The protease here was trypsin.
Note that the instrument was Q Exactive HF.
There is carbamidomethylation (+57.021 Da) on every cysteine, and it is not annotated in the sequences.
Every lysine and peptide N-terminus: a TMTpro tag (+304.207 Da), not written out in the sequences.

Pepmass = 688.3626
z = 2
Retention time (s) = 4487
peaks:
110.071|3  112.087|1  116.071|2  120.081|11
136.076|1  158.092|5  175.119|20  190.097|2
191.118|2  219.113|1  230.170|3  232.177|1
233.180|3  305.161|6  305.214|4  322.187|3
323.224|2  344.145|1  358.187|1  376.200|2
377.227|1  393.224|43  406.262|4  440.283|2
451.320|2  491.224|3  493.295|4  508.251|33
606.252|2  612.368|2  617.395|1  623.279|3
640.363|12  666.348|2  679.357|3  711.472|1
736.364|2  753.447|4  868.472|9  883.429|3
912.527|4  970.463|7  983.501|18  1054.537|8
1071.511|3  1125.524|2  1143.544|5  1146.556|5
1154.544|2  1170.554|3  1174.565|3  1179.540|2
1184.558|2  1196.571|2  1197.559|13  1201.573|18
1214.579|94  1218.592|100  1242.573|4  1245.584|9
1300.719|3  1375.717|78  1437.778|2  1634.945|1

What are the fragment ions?
175.119 is y1 +R, 322.187 is y2 +F, 393.224 is y3 +A, 508.251 is y4 +D, 623.279 is y5 +D, 736.364 is y6 +L, 883.429 is y7 +F, 970.463 is y8 +S, 406.262 is b1 +T, 493.295 is b2 +S, 640.363 is b3 +F, 753.447 is b4 +L, 868.472 is b5 +D, 983.501 is b6 +D, 1054.537 is b7 +A, 158.092 is y1-NH3, 305.161 is y2-NH3, 376.200 is y3-NH3, 491.224 is y4-NH3, 606.252 is y5-NH3, 612.368 is a3, 679.357 is prec-H2O^2, 1375.717 is prec, 344.145 is int. LDD, 112.087 is imm R-NH3, 120.081 is imm F, 305.214 is whole tag

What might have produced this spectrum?
TSFLDDAFR
Conf.: 99%
Runners-up: none found